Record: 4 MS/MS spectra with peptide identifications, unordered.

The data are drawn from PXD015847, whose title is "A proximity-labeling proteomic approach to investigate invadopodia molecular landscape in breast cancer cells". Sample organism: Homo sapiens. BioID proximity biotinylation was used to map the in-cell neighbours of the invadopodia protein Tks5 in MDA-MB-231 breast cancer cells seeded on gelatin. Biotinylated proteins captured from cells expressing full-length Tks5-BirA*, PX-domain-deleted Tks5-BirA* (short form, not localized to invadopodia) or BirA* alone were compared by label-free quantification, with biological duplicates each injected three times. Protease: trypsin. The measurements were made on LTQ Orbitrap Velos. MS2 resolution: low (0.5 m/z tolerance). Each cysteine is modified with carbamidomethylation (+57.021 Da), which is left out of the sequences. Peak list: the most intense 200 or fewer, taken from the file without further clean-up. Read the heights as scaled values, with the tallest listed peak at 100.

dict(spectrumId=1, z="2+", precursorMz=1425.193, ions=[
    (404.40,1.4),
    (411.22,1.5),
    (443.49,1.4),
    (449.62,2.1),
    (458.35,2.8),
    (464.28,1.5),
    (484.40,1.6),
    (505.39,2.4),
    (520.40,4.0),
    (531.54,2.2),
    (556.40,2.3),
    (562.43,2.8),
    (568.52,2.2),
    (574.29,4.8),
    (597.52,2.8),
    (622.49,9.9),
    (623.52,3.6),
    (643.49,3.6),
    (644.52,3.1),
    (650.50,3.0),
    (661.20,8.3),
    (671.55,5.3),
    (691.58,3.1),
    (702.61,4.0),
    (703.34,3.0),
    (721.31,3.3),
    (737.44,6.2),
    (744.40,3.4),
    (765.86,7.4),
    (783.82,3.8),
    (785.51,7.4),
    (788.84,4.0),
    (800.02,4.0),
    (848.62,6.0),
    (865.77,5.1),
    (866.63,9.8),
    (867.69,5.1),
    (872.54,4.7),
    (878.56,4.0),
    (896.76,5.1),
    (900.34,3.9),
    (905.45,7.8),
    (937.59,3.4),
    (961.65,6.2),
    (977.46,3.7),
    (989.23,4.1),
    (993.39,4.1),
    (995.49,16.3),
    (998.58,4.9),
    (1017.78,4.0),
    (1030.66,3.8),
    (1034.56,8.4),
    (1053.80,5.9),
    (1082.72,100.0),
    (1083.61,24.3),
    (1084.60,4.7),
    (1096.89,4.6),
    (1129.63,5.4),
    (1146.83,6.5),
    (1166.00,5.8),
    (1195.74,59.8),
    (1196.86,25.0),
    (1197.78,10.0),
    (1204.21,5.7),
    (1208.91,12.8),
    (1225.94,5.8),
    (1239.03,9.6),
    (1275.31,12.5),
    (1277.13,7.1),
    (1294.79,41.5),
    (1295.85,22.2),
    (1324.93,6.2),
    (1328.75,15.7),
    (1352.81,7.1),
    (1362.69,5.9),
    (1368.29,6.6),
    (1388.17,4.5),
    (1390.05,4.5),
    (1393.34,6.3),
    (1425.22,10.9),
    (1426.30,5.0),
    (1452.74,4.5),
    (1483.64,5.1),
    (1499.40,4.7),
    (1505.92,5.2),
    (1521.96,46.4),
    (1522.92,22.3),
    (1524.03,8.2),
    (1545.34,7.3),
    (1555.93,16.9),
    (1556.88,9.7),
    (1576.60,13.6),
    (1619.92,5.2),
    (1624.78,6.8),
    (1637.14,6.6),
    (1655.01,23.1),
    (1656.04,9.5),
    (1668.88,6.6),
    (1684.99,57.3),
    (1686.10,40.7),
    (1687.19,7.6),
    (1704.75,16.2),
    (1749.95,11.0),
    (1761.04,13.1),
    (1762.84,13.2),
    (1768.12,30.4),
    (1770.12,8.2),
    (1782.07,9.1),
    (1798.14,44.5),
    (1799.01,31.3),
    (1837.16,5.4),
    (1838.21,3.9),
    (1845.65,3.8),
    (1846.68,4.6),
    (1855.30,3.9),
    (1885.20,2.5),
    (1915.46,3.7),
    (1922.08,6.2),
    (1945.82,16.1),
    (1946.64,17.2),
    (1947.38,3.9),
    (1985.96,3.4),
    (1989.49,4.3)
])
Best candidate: LTDDTDPFFLYNLVISEEDFQSLK (almost certain)
Formula: C131H193N27O44 | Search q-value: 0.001 | Protein: Spindle assembly abnormal protein 6 homolog (SASS6, Q6UVJ0) | Location: 48-71 | Species: Homo sapiens | Measured neutral mass: 2848.371 Da
Fragment assignments:
mz,ion
622.49,y5+
737.44,y6+ +D
866.63,y7+ +E
995.49,y8+ +E
1082.72,y9+ +S
1195.74,y10+ +I
1294.79,y11+ +V
1521.96,y13+ +NL
1684.99,y14+ +Y
1798.14,y15+ +L
1328.75,b11+
1555.93,b13+ +NL
1655.01,b14+ +V
1768.12,b15+ +I
458.35,y4-NH3+
848.62,y7-H2O+
643.49,b6-H2O+
1034.56,b9-H2O+
1749.95,b15-H2O+
1837.16,b16-H2O+
623.52,y5+ isotope
867.69,y7+ isotope
1083.61,y9+ isotope
1196.86,y10+ isotope
1295.85,y11+ isotope
1522.92,y13+ isotope
1556.88,b13+ isotope
1656.04,b14+ isotope
1686.10,y14+ isotope
1799.01,y15+ isotope
1838.21,b16-H2O+ isotope

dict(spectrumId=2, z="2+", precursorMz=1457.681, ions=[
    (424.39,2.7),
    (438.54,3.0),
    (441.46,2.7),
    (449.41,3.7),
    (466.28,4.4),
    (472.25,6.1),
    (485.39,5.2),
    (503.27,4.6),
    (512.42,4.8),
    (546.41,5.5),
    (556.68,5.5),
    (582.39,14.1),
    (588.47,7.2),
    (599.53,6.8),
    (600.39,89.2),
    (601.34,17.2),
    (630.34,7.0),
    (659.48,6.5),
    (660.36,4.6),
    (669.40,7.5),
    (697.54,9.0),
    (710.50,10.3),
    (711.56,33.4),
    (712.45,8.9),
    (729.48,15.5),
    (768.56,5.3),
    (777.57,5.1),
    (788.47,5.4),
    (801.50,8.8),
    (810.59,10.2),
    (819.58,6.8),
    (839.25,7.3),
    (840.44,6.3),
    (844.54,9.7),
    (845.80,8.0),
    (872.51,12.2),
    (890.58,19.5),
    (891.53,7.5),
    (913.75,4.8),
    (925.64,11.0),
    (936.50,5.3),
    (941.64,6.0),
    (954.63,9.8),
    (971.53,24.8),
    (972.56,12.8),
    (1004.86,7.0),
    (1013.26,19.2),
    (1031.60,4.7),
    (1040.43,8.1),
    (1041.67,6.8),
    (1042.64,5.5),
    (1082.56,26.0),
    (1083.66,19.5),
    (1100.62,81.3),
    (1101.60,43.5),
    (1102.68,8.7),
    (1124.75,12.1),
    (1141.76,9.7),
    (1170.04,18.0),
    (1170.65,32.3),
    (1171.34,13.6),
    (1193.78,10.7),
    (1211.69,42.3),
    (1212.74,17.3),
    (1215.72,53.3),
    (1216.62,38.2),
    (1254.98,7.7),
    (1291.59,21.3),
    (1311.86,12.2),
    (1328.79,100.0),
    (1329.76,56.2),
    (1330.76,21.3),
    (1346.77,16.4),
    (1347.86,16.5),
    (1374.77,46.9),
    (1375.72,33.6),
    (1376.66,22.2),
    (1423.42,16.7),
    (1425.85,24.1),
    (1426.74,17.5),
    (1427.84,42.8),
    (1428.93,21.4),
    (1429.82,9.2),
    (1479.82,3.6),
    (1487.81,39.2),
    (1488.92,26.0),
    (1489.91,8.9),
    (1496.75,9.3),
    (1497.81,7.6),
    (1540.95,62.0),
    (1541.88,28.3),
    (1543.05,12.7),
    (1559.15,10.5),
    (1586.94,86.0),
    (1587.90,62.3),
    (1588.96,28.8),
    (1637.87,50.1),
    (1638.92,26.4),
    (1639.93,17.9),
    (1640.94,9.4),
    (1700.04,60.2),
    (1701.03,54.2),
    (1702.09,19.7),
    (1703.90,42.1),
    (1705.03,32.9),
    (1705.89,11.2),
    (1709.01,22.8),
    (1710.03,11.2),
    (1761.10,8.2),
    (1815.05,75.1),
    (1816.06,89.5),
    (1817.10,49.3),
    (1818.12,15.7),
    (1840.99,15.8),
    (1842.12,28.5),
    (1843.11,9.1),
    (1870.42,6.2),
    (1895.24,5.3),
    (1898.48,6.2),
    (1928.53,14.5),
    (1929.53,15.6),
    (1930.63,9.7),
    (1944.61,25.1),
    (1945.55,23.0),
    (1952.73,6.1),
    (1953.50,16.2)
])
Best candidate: FGELEGWAPSHYLVLDENEQPDPSGK (almost certain)
Formula: C131H188N32O44 | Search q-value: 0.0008 | Protein: SH3 and PX domain-containing protein 2A (SH3PXD2A, Q5TCZ1) | Location: 882-907 | Species: Homo sapiens | Measured neutral mass: 2913.347 Da
Fragment assignments:
mz,ion
503.27,y5+
600.39,y6+ +P
971.53,y9+ +NEQ
1100.62,y10+ +E
1215.72,y11+ +D
1328.79,y12+ +L
1427.84,y13+ +V
1540.95,y14+ +L
1703.90,y15+ +Y
1840.99,y16+ +H
1013.26,y18++ +PS
1141.76,y20++ +WA
819.58,b7+
890.58,b8+ +A
1211.69,b11+ +PSH
1374.77,b12+ +Y
1487.81,b13+ +L
1586.94,b14+ +V
1700.04,b15+ +L
1815.05,b16+ +D
485.39,y5-H2O+
710.50,y7-H2O+
954.63,y9-NH3+
801.50,b7-H2O+
872.51,b8-H2O+
1193.78,b11-H2O+
1346.77,a12+
601.34,y6+ isotope
891.53,b8+ isotope
972.56,y9+ isotope
1101.60,y10+ isotope
1212.74,b11+ isotope
1216.62,y11+ isotope
1329.76,y12+ isotope
1375.72,b12+ isotope
1428.93,y13+ isotope
1488.92,b13+ isotope
1541.88,y14+ isotope
1587.90,b14+ isotope
1701.03,b15+ isotope
1705.03,y15+ isotope
1816.06,b16+ isotope

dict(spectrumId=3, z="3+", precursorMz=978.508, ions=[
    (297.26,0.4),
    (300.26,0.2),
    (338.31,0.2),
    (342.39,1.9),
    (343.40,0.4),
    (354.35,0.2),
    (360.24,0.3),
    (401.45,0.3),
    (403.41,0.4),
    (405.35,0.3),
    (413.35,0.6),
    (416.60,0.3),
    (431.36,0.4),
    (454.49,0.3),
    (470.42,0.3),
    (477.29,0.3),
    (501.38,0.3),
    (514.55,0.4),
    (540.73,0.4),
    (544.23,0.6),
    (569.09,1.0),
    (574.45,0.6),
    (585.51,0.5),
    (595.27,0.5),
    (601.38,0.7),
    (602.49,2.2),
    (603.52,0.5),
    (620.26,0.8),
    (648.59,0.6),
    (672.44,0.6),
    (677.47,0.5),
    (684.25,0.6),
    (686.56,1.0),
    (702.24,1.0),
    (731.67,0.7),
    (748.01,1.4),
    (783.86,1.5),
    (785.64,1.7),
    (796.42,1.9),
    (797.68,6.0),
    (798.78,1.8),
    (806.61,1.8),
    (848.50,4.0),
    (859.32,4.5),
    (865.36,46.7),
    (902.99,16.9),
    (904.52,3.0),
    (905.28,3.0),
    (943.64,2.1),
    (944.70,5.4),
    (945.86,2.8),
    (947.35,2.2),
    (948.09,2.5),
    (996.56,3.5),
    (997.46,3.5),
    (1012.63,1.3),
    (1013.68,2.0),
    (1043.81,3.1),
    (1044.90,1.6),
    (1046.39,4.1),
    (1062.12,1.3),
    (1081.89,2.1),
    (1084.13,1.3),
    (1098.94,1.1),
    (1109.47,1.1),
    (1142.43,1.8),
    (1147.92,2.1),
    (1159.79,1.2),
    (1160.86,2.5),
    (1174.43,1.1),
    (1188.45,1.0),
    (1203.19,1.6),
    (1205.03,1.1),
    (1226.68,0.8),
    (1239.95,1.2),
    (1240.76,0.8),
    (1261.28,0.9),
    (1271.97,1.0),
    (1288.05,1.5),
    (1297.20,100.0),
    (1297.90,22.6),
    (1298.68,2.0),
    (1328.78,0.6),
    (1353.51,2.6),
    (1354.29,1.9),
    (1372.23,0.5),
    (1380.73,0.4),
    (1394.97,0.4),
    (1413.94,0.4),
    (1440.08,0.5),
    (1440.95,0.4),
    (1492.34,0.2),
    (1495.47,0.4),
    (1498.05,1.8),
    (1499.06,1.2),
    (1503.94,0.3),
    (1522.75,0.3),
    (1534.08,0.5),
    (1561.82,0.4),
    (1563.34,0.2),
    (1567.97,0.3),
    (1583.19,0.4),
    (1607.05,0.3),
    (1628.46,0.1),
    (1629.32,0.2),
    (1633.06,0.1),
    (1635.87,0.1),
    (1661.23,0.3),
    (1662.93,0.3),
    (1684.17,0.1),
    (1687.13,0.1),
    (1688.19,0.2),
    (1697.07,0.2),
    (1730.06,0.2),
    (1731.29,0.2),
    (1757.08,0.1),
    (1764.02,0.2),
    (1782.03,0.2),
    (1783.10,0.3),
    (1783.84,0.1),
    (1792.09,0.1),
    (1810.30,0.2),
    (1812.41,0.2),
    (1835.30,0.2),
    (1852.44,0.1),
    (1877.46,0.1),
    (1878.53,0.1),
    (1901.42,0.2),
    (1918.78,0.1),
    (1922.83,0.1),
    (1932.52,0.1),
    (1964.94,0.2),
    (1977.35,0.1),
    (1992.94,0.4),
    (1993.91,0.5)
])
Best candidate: DLLPSDMAVALLEAQAGTGHIIDPATSAR (highly likely)
Formula: C126H209N35O43S | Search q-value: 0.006 | Protein: Plectin (PLEC, Q15149) | Location: 3184-3212 | Species: Homo sapiens | Measured neutral mass: 2932.502 Da
Fragment assignments:
mz,ion
602.49,y6+
943.64,y9+ +IID
904.52,y18++
1046.39,y21++ +VAL
1081.89,y22++ +A
1353.51,y27++
1013.68,b10+
1043.81,b21-H2O++
603.52,y6+ isotope

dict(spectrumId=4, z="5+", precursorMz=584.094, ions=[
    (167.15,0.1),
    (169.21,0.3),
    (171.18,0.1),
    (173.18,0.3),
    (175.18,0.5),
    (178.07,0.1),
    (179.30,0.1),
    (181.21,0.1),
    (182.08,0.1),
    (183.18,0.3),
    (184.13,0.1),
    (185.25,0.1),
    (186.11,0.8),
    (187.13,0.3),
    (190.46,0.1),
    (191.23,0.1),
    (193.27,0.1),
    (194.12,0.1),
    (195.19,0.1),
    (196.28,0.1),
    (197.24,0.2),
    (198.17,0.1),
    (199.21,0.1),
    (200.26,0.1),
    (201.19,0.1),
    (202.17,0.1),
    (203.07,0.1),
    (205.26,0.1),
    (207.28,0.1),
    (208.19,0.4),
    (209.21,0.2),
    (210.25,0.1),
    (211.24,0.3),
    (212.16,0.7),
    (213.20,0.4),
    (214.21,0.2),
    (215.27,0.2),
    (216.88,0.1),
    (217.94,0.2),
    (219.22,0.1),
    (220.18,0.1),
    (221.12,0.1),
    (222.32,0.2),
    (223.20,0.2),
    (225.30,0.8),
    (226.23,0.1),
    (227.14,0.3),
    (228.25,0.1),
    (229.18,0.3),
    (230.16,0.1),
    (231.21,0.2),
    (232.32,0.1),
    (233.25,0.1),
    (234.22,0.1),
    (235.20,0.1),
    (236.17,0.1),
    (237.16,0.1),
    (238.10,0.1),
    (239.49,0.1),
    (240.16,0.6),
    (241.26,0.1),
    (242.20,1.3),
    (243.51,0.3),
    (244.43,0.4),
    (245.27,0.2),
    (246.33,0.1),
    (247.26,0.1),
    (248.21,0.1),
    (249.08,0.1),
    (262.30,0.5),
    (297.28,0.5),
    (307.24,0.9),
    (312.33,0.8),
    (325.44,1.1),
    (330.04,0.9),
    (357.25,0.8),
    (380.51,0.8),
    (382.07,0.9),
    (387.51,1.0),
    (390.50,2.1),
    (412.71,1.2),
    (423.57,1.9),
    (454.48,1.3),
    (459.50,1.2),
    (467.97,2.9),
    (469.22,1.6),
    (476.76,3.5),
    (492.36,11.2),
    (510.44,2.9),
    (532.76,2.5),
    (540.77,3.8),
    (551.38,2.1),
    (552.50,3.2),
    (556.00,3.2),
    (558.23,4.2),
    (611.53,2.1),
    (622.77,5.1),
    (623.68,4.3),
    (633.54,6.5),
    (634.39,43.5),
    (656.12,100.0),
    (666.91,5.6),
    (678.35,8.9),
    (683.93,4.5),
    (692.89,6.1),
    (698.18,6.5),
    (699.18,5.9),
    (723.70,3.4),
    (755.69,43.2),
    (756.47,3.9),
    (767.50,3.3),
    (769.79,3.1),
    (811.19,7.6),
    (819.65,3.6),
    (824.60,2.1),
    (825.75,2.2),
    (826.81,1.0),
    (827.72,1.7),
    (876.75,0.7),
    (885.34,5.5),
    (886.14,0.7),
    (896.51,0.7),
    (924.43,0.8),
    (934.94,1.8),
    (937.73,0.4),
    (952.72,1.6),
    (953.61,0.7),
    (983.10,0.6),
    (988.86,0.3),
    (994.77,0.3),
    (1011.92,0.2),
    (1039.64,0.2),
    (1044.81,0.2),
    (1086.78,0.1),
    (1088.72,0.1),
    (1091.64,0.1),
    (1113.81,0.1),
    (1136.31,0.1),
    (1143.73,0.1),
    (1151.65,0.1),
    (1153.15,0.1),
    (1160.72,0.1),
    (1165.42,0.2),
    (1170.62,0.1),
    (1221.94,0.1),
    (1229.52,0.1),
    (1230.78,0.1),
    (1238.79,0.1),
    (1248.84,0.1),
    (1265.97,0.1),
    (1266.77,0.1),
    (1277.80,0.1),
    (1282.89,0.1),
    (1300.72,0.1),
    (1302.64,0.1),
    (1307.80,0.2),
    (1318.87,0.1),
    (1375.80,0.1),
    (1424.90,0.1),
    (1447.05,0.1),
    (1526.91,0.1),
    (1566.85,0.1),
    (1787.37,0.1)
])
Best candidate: GKPNIGQEQPVDDAAEVPQREPEKER (highly likely)
Formula: C122H198N38O45 | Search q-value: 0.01 | Protein: Protein OS-9 (OS9, Q13438) | Location: 379-404 | Species: Homo sapiens | Measured neutral mass: 2915.434 Da
Fragment assignments:
mz,ion
634.39,y10++
769.79,y13++ +AAE
885.34,y15++ +DD
656.12,y17+++ +PV
510.44,b5+
824.60,b8+ +GQE
476.76,b9++ +Q
825.75,b16++
492.36,b5-H2O+
678.35,b7-NH3+